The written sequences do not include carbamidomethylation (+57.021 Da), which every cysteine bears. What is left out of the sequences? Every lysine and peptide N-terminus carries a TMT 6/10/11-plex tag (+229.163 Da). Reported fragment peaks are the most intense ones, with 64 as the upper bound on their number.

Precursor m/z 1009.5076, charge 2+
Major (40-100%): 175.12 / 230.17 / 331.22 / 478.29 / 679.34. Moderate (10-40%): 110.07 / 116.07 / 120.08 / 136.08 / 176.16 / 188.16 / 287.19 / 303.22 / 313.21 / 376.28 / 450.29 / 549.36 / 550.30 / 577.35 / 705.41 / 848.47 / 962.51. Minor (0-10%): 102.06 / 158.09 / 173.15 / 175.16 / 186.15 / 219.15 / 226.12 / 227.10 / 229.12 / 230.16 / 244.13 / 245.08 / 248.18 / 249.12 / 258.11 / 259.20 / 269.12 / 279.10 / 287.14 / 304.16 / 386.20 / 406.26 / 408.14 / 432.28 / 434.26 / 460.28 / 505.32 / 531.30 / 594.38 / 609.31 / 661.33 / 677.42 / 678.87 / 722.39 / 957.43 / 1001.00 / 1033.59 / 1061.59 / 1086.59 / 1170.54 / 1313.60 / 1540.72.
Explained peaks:
230.17,whole tag
175.12,y1
478.29,b2
679.34,y5
331.22,b1
577.35,b3
705.41,b4
120.08,imm F
303.22,a1
550.30,y4
450.29,a2
962.51,b6
549.36,a3
136.08,imm Y
848.47,b5
1061.59,b7
460.28,b2-H2O
287.14,y2-NH3
661.33,y5-H2O
245.08,internal-DE
229.12,internal-VE
158.09,y1-NH3
304.16,y2
258.11,internal-E[+14.0157]N
677.42,a4
386.20,y3-NH3
279.10,internal-YD
957.43,y7
408.14,internal-YDE
1313.60,y10
1540.72,y12
1033.59,a7
102.06,imm E
1001.00,parent-NH3²⁺
1170.54,y9
Matches:
1) TFVQE[+14.0157]NVYDEFVER [0.90]
Molecular formula: C89[13C]4H137N20[15N]O29; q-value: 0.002; Source protein: Aldehyde dehydrogenase, mitochondrial (Aldh2, P47738); Position in protein: 327-340; Species: Mus musculus; Order not shown by the fragments: Y8-D9, F11-V12

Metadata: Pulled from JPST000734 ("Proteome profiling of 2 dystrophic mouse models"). Biological source: Mus musculus. Sample conditions: strain: C57BL/6 background; material: tibialis anterior muscle; health: mixed: healthy and Duchenne muscular dystrophy models; time: 80 weeks of age; multiplexed genotypes: wild type, mdx, mdx52 (3 mice each); fraction: IEF fraction 31. Proteins were cut into peptides with trypsin. The peptide ions were fragmented by HCD; the mass spectrometer was Q Exactive.